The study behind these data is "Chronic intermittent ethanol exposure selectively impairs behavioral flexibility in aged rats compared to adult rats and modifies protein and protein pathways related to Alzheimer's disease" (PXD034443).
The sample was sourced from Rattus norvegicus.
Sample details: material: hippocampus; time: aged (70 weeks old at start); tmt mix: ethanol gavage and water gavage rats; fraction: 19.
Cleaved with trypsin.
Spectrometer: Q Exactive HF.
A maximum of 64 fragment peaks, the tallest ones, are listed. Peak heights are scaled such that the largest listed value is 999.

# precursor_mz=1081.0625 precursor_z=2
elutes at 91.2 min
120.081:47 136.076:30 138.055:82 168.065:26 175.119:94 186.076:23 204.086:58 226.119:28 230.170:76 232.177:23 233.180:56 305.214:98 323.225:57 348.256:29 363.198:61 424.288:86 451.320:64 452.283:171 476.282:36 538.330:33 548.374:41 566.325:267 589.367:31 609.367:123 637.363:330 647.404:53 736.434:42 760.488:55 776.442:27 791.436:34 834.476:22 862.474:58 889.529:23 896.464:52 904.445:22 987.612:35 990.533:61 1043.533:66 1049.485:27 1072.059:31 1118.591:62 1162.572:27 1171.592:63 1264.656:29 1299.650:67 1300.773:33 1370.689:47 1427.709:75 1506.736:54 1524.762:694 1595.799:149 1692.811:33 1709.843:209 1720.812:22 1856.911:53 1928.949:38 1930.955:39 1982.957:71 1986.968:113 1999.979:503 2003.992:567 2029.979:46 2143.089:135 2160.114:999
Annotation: 120.081 Imm-F | 175.119 y1 | 226.119 internal APG | 305.214 tag ion | 363.198 y3 | 424.288 a1 | 452.283 b1 | 476.282 y4 | 538.330 a2 | 566.325 b2 | 589.367 y5 | 609.367 a3 | 637.363 b3 | 736.434 y6 | 791.436 b5 | 834.476 a6 | 862.474 b6 | 896.464 y7 | 990.533 b7 | 1043.533 y8 | 1072.059 prec-H2O²⁺ | 1118.591 b8 | 1171.592 y9 | 1299.650 y10 | 1370.689 y11 | 1427.709 y12 | 1524.762 y13 | 1595.799 y14 | 1692.811 y15-NH3 | 1709.843 y15
Suggested sequence: (tmtpro)-FNAPGAQQFC(cam)FLLSTR, probability 99%
Modified residues: a TMTpro tag on the N-terminus and carbamidomethylation on C10 | Molecular formula: C92[13C]7H150N24[15N]2O26S | Share of listed intensity explained: 47% | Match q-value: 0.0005 | Stretches of unproven order: S14-T15